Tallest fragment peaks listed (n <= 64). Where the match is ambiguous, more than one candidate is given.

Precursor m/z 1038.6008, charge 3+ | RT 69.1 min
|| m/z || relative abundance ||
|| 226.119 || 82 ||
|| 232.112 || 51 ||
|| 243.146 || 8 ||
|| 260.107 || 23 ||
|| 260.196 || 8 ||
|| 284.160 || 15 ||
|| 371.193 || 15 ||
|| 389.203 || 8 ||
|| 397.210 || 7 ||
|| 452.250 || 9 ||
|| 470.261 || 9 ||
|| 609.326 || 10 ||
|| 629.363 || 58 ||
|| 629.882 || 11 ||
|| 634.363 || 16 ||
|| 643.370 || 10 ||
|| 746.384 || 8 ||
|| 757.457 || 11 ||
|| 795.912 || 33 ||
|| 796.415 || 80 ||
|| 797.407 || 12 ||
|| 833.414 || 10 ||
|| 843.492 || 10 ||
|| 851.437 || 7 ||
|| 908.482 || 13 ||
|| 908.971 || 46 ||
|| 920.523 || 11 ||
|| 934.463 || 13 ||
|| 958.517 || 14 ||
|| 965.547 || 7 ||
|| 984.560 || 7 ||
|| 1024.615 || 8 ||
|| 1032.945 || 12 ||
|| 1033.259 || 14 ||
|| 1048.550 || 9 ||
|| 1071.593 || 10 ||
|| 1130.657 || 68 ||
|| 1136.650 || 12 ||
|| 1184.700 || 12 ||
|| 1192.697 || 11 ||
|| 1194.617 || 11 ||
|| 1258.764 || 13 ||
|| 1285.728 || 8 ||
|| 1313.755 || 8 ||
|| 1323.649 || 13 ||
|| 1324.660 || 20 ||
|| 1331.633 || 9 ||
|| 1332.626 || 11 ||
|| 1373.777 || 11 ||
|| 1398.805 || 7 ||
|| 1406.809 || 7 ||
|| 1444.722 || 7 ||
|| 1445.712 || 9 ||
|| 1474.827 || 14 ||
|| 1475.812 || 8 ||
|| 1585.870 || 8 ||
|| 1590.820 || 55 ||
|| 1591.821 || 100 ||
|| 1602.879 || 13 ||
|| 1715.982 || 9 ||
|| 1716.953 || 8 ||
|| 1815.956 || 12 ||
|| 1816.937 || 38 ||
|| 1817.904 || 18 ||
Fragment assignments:
* 629.363 = y6
* 757.457 = y7 +K
* 920.523 = y8 +Y
* 1130.657 = y10 +PI
* 1258.764 = y11 +K
* 629.882 = y11(2+)
* 1373.777 = y12 +D
* 1474.827 = y13 +T
* 1602.879 = y14 +Q
* 1715.982 = y15 +I
* 965.547 = y17(2+) +TL
* 1192.697 = y21(2+)
* 1313.755 = y23(2+) +NK
* 1406.809 = y25(2+) +SV
* 389.203 = b4
* 843.492 = b8
* 958.517 = b9 +D
* 1071.593 = b10 +L
* 1184.700 = b11 +I
* 1285.728 = b12 +T
* 643.370 = b12(2+)
* 1398.805 = b13 +L
* 452.250 = y8-NH3(2+)
* 1585.870 = y14-NH3
* 284.160 = b3-H2O
* 371.193 = b4-H2O
* 470.261 = b5-H2O
* 634.363 = b12-H2O(2+)
* 1475.812 = b27-NH3(2+)
Peptide call: TTVSVNKIDLITLIQTDKPIYKPGQTVK [99%]
Chemical formula: C141H241N35O43
Precursor error: +1.9 ppm
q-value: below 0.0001
Observed mass: 3112.781 Da

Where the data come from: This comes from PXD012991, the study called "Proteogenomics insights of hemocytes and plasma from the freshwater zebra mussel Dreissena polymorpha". The biological source of the sample is Dreissena polymorpha. The protease here was trypsin. The peptides were measured on Q Exactive.